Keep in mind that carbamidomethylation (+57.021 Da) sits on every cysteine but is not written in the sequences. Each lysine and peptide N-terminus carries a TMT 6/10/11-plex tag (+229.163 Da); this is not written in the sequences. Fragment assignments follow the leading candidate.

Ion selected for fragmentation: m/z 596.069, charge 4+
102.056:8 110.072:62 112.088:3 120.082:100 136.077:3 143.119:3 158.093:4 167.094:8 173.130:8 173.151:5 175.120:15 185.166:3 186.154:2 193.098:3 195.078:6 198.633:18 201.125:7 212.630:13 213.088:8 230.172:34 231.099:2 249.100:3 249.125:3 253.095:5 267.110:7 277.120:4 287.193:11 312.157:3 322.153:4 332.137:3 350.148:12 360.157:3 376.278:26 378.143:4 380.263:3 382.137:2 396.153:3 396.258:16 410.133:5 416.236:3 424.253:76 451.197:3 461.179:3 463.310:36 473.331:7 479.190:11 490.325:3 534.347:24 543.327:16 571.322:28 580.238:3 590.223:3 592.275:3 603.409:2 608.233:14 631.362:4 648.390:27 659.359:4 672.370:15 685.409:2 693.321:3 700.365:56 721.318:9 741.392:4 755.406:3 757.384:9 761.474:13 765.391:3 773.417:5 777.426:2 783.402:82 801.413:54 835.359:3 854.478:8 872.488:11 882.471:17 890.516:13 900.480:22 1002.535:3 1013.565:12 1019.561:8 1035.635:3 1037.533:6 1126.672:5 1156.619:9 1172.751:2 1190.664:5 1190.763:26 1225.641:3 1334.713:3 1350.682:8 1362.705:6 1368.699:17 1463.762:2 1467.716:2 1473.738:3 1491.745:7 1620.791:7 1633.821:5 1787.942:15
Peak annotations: 376.278 (y1+ +K); 463.310 (y2+ +S); 534.347 (y3+ +A); 648.390 (y4+ +N); 761.474 (y5+ +L); 890.516 (y6+ +E); 1019.561 (y7+ +E); 1156.619 (y8+ +H); 1368.699 (y10+ +PD); 741.392 (y11++ +I); 287.193 (b1+ +G); 424.253 (b2+ +H); 212.630 (b2++); 571.322 (b3+ +F); 700.365 (b4+ +E); 801.413 (b5+ +T); 900.480 (b6+ +V); 1013.565 (b7+ +I); 1225.641 (b9+ +PD); 1362.705 (b10+ +H); 1491.745 (b11+ +E); 1620.791 (b12+ +E); 631.362 (y4-NH3+); 1002.535 (y7-NH3+); 1350.682 (y10-H2O+); 1463.762 (y11-H2O+); 783.402 (b5-H2O+); 882.471 (b6-H2O+); 1473.738 (b11-H2O+); 396.258 (a2+); 543.327 (a3+); 672.370 (a4+); 773.417 (a5+); 872.488 (a6+); 1334.713 (a10+); 173.130 (int(TV-CO)); 201.125 (int(TV)); 213.088 (int(PD)); 231.099 (int(ET)); 249.100 (int(HE-H2O)); 249.125 (int(FE-CO)); 253.095 (int(DH)); 267.110 (int(HE)); 277.120 (int(FE)); 350.148 (int(PDH)); 378.143 (int(HEE-H2O)); 382.137 (int(DHE)); 396.153 (int(HEE)); 479.190 (int(PDHE)); 608.233 (int(PDHEE)); 721.318 (int(PDHEEL)); 102.056 (imm. E); 110.072 (imm. H); 120.082 (imm. F); 230.172 (cleaved tag)
ID: GHFETVIPDHEELNASK
Est. probability: 0.99
PTMs: only the fixed ones
Formula: C100[13C]8H167N25[15N]2O33
Calculated monoisotopic mass: 2380.2429 Da
Explained intensity: 80%
Backbone bonds with an ion: 15 of 16
From protein: 2-oxoglutarate dehydrogenase E1 component (odhA, Q59106)
Location: 807-823
Species: Cupriavidus necator
Precursor neutral mass: 2380.247 Da
Order taken from the database: P8-D9

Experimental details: The biological material was derived from Cupriavidus necator H16. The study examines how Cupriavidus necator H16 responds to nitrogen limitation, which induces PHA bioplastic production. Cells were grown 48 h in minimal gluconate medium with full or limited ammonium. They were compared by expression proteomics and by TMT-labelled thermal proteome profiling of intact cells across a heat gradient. Sample conditions: strain: H16; material: cells. The digest was prepared with trypsin. The instrument in this experiment was Q Exactive. The software merged each recognised isotope cluster into one peak at charge 1.